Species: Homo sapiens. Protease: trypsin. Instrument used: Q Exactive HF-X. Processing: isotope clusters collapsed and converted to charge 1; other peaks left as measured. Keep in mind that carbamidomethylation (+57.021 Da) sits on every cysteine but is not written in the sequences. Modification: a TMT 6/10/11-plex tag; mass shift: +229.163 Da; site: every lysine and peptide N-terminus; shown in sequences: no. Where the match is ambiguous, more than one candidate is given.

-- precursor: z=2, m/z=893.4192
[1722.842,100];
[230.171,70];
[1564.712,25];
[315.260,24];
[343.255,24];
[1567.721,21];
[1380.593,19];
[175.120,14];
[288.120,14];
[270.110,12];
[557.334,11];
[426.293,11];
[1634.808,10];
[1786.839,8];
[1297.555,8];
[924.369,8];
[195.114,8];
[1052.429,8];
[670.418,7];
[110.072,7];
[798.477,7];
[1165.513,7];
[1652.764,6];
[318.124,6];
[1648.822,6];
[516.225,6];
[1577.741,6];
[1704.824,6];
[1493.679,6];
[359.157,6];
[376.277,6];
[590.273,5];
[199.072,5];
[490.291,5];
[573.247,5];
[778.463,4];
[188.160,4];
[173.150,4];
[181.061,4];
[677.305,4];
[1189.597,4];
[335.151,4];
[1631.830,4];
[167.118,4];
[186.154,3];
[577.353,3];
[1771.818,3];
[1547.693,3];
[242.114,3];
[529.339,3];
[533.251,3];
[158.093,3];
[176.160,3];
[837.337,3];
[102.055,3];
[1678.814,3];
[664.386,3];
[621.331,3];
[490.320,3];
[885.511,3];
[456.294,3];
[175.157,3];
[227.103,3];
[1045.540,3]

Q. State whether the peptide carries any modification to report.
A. Modified: yes (oxidation on M2).

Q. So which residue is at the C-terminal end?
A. Arginine, R.

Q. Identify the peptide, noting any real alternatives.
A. LM(+15.99)MLQSCSGPTCR - good; alternatively LMM(+15.99)LQSCSGPTCR - speculative

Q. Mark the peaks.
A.
| m/z | ion |
|---|---|
| 175.120 | y(1) |
| 335.151 | y(2) |
| 533.251 | y(4) |
| 590.273 | y(5) |
| 677.305 | y(6) |
| 837.337 | y(7) |
| 924.369 | y(8) |
| 1052.429 | y(9) |
| 1165.513 | y(10) |
| 343.255 | b(1) |
| 490.291 | b(2) |
| 621.331 | b(3) |
| 158.093 | y(1)-NH3 |
| 318.124 | y(2)-NH3 |
| 516.225 | y(4)-NH3 |
| 573.247 | y(5)-NH3 |
| 426.293 | b(2)-CH4SO |
| 557.334 | b(3)-CH4SO |
| 670.418 | b(4)-CH4SO |
| 798.477 | b(5)-CH4SO |
| 885.511 | b(6)-CH4SO |
| 1045.540 | b(7)-CH4SO |
| 1189.597 | b(9)-CH4SO |
| 315.260 | a(1) |
| 242.114 | internal-SGP |
| 230.171 | tag ion |

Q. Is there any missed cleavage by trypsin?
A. Missed cleavages: none.

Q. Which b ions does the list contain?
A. b1, b2 and b3.

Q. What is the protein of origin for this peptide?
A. N-acetylglucosamine-6-sulfatase (GNS, P15586), residues 507 to 519.